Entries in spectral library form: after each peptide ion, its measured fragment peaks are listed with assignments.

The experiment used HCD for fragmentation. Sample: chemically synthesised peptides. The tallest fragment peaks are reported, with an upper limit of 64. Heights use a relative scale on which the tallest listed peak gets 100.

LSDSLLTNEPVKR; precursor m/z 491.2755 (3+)
120.081 6
125.108 4
129.102 12
136.076 4
147.113 6
155.118 6
173.129 47 a2
175.072 5 internal SD-CO
175.119 18 y1
183.113 4 b2-H2O
199.180 7
201.123 37 b2
203.066 15 internal SD
215.139 7 internal LT
216.098 4 internal TN
229.099 6
231.098 7
233.166 6
250.171 4 y4²⁺
272.087 17 internal SDS-H2O
279.097 11
279.137 6
290.098 22 internal SDS
298.139 30 b3-H2O
303.215 5 y2
314.207 4 internal SLL
316.150 23 b3
357.176 9
371.714 5 y6²⁺
375.186 5 a4
385.172 23 b4-H2O
403.182 17 b4
406.254 6
422.237 28 y7²⁺
429.234 5 internal DSLL
469.774 7 y8-H2O²⁺
470.267 5 y8-NH3²⁺
471.923 11
472.257 17
478.780 44 y8²⁺
488.269 6 a5
498.252 6 b5-H2O
499.335 53 y4
516.266 6 b5
535.323 15 y9²⁺
569.829 5 y10-H2O²⁺
578.838 28 y10²⁺
627.350 7 y11-H2O²⁺
627.844 7 y11-NH3²⁺
628.378 18 y5
636.351 31 y11²⁺
670.428 5
670.861 15 y12-H2O²⁺
671.350 9 y12-NH3²⁺
679.867 56 y12²⁺
707.382 8
707.881 9
721.353 4
725.392 8 y6-NH3
742.420 47 y6
826.443 13
843.468 100 y7
939.529 6 y8-NH3
956.552 45 y8
Posterior probability: 0.99

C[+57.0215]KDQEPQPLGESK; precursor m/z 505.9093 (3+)
101.071 6 Q immonium
102.055 7 E immonium
110.071 4
115.087 25
129.102 18 y1-H2O
130.086 4 y1-NH3
133.043 6 a1
147.113 7 y1
181.097 4
183.149 15 internal PL-CO
198.124 8 internal PQ-CO
209.092 6 internal EP-H2O
211.144 10 internal PL
216.134 5 y2-H2O
226.119 28 internal PQ
227.101 3 internal EP
234.145 25 y2
244.092 7 internal DQ
268.165 7 internal PLG
271.122 5 b2-H2O
272.107 4 b2-NH3
289.133 8 b2
300.156 4 internal LGE
308.623 4
315.676 12 y6²⁺
317.136 3
331.135 3 b5²⁺
345.178 3 y3-H2O
348.145 10
356.109 3
356.659 5
362.143 4
363.187 4 y3
369.216 5
371.147 7 b6-NH3²⁺
373.133 9 internal DQE
379.167 3
379.660 8 b6²⁺
386.147 5 b3-H2O
397.208 17 internal PLGE
400.177 4
402.198 4 y4-H2O
404.160 10 b3
419.721 4 y8-NH3²⁺
420.209 36 y4
484.246 5
502.253 6
515.192 9 b4-NH3
529.222 4
532.219 14 b4
533.294 21 y5
612.338 8 y6-H2O
626.213 5
629.270 5
630.346 100 y6
632.337 3
633.266 3 a5
643.248 9 b5-H2O
644.234 14 b5-NH3
661.261 28 b5
741.383 12 y7-NH3
758.309 5 b6
820.426 6
855.459 4 y8
Posterior probability: 0.99